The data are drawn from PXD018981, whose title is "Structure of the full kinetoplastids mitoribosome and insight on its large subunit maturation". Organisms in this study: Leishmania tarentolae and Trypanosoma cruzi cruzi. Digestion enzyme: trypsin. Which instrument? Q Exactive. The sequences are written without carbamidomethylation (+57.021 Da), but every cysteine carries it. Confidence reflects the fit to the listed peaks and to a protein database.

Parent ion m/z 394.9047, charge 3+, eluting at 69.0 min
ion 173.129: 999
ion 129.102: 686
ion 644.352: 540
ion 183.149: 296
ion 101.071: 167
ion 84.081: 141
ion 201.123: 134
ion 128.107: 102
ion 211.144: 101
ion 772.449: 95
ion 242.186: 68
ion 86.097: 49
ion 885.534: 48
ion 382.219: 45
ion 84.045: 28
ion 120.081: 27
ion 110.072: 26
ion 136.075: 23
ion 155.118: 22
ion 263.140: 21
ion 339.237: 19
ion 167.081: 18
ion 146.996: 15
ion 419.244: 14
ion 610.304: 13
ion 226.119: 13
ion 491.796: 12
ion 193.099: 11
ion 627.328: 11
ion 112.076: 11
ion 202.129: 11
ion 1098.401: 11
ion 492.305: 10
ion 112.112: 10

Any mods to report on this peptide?
No modifications to list.

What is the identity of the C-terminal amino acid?
The residue is phenylalanine (F).

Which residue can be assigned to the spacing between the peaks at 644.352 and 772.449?
For a gap of 128.097, the match is lysine (K), with residue mass 128.095.

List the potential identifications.
#1 TVPLKPQRPF, high

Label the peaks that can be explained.
immonium Q-NH3 (84.045), immonium K-NH3 (84.081), immonium L/I (86.097), immonium Q (101.071), immonium F (120.081), a2 (173.129), PL-CO internal (183.149), b2 (201.123), PL internal (211.144), PQ internal (226.119), LK internal (242.186), y2 (263.140), PLK internal (339.237), PQR internal (382.219), y3 (419.244), y8++ (491.796), y5-NH3 (627.328), y5 (644.352), y6 (772.449), y7 (885.534)

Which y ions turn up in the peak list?
y2, y3, y5, y6, y7 and y8.

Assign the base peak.
The ion at m/z 173.129 is a2, corresponding to the first 2 residues (TV), charge 1+, minus CO.

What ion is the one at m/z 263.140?
The peak at m/z 263.140 belongs to y2, i.e. the last 2 residues (PF), charge 1+.